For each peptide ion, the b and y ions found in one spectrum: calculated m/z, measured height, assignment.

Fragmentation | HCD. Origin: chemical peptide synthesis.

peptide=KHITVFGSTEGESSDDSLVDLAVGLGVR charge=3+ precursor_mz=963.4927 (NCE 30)
175.119 -- 14 y1
266.161 -- 4 b2
274.187 -- 4 y2
331.209 -- 12 y3
379.245 -- 8 b3
444.293 -- 7 y4
501.314 -- 45 y5
579.361 -- 11 b5
600.383 -- 32 y6
643.822 -- 7 b12++
671.420 -- 46 y7
687.338 -- 8 b13++
726.430 -- 13 b6
784.504 -- 31 y8
788.368 -- 7 b15++
845.881 -- 8 b16++
889.397 -- 30 b17++
899.531 -- 100 y9
945.939 -- 23 b18++
971.531 -- 8 b9
995.474 -- 14 b19++
998.599 -- 68 y10
1052.987 -- 26 b20++
1053.513 -- 23 y21++
1100.573 -- 12 b10
1109.529 -- 13 b21++
1111.683 -- 15 y11
1145.048 -- 8 b22++
1198.715 -- 11 y12
1286.638 -- 12 b12
1515.801 -- 10 y15
1602.833 -- 7 y16

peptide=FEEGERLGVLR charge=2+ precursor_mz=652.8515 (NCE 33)
175.119 -- 76 y1
277.118 -- 40 b2
288.203 -- 10 y2
357.243 -- 33 y6++
387.271 -- 3 y3
406.161 -- 6 b3
421.764 -- 1 y7++
444.293 -- 20 y4
450.275 -- 74 y8++
459.719 -- 1 b8++
463.182 -- 1 b4
509.254 -- 1 b9++
514.796 -- 100 y9++
557.377 -- 23 y5
579.317 -- 7 y10++
592.225 -- 1 b5
713.478 -- 1 y6
748.326 -- 11 b6
918.432 -- 7 b8
1017.500 -- 21 b9
1028.585 -- 2 y9
1130.584 -- 31 b10

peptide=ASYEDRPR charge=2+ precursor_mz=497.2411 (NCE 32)
159.076 -- 35 b2
175.119 -- 69 y1
272.154 -- 42 y4++
272.172 -- 32 y2
418.206 -- 59 y6++
428.273 -- 78 y3
461.723 -- 100 y7++
672.342 -- 21 y5
722.310 -- 38 b6
819.363 -- 31 b7

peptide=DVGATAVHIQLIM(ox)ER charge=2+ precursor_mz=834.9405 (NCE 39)
175.119 -- 43 y1
215.103 -- 58 b2
272.124 -- 100 b3
304.162 -- 17 y2
343.161 -- 27 b4
444.209 -- 14 b5
451.197 -- 6 y3
515.246 -- 39 b6
528.287 -- 17 y8++
564.281 -- 4 y4
614.314 -- 11 b7
677.365 -- 11 y5
751.373 -- 23 b8
805.424 -- 34 y6
864.457 -- 12 b9
918.508 -- 23 y7
1055.567 -- 28 y8
1105.600 -- 3 b11
1154.635 -- 7 y9

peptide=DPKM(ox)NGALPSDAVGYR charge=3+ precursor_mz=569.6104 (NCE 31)
175.119 -- 7 y1
213.087 -- 2 b2
301.634 -- 2 b5++
330.145 -- 16 b6++
338.182 -- 3 y2
341.182 -- 2 b3
365.663 -- 11 b7++
384.188 -- 1 y7++
395.204 -- 16 y3
422.205 -- 4 b8++
432.714 -- 67 y8++
470.731 -- 1 b9++
488.217 -- 1 b4
489.256 -- 3 y9++
494.272 -- 12 y4
514.247 -- 1 b10++
565.309 -- 21 y5
659.282 -- 9 b6
680.336 -- 21 y6
730.319 -- 36 b7
767.368 -- 39 y7
796.398 -- 2 y15++
843.403 -- 15 b8
864.421 -- 100 y8
977.505 -- 4 y9
1048.542 -- 1 y10